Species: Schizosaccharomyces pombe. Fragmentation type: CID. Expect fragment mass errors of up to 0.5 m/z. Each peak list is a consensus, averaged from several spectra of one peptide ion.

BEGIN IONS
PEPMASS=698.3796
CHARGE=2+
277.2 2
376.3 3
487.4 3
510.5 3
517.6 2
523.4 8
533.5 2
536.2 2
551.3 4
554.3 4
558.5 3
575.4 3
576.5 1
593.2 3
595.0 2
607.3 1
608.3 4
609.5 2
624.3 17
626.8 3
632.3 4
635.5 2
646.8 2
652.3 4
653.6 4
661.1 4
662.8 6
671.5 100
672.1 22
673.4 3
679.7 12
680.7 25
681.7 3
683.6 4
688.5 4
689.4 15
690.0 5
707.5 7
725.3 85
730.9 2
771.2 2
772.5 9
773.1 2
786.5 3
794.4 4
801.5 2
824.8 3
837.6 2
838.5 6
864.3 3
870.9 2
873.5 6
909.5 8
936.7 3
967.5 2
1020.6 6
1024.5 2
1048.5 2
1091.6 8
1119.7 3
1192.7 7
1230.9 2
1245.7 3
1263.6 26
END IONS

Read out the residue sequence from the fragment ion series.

The precursor's neutral mass is 1394.745 Da, given m/z 698.3796 and charge 2+.

Beginning at water plus a proton (19.018), read the y ions from the C-terminus:
y? 376.3: +357.3 = an open gap
y? 523.4: +147.1 = F
y? 624.3: +100.9 = T
y? 725.3: +101.0 = T
y? 838.5: +113.2 = L/I
y? 909.5: +71.0 = A
y? 1119.7: +210.2 = a gap that fits L/I + P (order open)
Last y -> MH+ (whole peptide): 276.1 = a gap that fits E + F, or E + M(+15.99), or L/I + Y (order open)

Beginning at a proton (1.007), read the b ions from the N-terminus:
b2 277.2: +276.2 = a gap that fits E + F, or E + M(+15.99), or L/I + Y (order open)
b4 487.4: +210.2 = a gap that fits L/I + P (order open)
b5 558.5: +71.1 = A
b6 671.5: +113.0 = L/I
b7 772.5: +101.0 = T
b8 873.5: +101.0 = T
b9 1020.6: +147.1 = F
b10 1091.6: +71.0 = A
b11 1192.7: +101.1 = T
b12 1263.6: +70.9 = A
Taking water and the last b ion from MH+ leaves 114.1 = N

Sequence with mass gaps: [gap 276.2][gap 210.2]ALTTFATAN. Each L may be isoleucine.

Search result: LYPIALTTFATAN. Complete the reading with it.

LY accounts for the 276.2 gap (calc. 276.147).
PI accounts for the 210.2 gap (calc. 210.137).
The peptide's calculated mass is 1394.745 Da.

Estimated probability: 99%
Interpreted peaks: [(277.2, "b(2)"), (376.3, "y(4)"), (487.4, "b(4)"), (523.4, "y(5)"), (558.5, "b(5)"), (624.3, "y(6)"), (671.5, "b(6)"), (689.4, "p-H2O 2+"), (725.3, "y(7)"), (772.5, "b(7)"), (838.5, "y(8)"), (873.5, "b(8)"), (909.5, "y(9)"), (1020.6, "b(9)"), (1091.6, "b(10)"), (1119.7, "y(11)"), (1192.7, "b(11)"), (1245.7, "b(12)-H2O"), (1263.6, "b(12)")]